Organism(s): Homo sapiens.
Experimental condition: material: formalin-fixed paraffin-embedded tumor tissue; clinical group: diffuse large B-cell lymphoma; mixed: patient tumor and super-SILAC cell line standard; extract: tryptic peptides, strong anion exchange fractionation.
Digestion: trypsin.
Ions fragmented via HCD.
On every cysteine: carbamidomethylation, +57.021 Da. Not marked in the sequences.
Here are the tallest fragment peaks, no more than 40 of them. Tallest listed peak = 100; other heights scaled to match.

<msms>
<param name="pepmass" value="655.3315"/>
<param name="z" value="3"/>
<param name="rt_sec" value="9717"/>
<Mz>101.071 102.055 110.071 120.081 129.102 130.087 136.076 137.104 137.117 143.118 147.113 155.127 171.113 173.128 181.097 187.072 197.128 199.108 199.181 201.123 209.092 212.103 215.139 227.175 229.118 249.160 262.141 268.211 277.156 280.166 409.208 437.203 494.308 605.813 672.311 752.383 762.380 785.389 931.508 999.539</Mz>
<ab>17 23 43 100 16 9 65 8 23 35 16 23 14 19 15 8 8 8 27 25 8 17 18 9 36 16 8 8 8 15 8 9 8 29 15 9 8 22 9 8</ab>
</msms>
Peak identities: 102.055: a1; 110.071: imm H; 129.102: y1-H2O; 130.087: y1-NH3; 147.113: y1; 199.108: a2; 209.092: b2-H2O; 262.141: y2; 437.203: b4-H2O; 605.813: y10 2+; 672.311: y5; 785.389: y6; 999.539: y8
Best hit: EPVELGQ(+0.98)PNTLICHIDK
Posterior probability: 0.80
Not ruled out: EPVELGQPNTLICHIDK with an M+1 precursor, 0.05
A deamidated peptide is hard to tell from a heavier isotope of the unmodified one.
Protein's organism: Homo sapiens